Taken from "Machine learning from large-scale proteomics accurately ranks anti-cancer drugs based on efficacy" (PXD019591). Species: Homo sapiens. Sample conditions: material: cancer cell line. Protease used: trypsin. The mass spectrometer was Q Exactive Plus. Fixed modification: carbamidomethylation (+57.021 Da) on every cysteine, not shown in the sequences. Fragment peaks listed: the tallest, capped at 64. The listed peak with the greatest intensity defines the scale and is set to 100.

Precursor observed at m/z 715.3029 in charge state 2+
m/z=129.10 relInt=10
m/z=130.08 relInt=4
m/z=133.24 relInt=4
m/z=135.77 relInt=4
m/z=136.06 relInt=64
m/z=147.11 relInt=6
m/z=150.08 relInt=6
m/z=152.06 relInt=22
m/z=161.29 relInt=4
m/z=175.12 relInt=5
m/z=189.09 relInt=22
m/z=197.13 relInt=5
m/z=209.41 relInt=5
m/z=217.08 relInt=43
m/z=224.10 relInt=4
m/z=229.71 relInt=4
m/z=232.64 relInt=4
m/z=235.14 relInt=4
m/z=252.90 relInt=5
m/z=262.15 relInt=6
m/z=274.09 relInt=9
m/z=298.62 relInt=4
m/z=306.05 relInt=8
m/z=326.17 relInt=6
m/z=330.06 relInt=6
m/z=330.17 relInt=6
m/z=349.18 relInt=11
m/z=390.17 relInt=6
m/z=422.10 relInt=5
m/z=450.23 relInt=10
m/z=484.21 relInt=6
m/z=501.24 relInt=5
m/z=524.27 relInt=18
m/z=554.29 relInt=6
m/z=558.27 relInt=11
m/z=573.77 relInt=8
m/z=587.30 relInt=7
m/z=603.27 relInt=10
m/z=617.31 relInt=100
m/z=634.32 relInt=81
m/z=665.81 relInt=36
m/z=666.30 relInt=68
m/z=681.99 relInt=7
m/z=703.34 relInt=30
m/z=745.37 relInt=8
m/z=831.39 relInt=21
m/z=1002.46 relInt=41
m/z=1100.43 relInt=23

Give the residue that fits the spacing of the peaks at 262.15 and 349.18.
Here the gap is 87.03, a match for serine (S) with its residue mass of 87.03.

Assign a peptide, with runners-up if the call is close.
SELGNQS(+79.97)PSTSSR
ID confidence: confident

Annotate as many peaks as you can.
175.12 (y1) | 189.09 (a2) | 217.08 (b2) | 262.15 (y2) | 330.17 (b3) | 349.18 (y3) | 450.23 (y4) | 484.21 (b5-NH3) | 558.27 (y11-H3PO4++) | 634.32 (y6) | 703.34 (y7-H3PO4) | 831.39 (y8-H3PO4) | 1002.46 (y10-H3PO4) | 1100.43 (y10)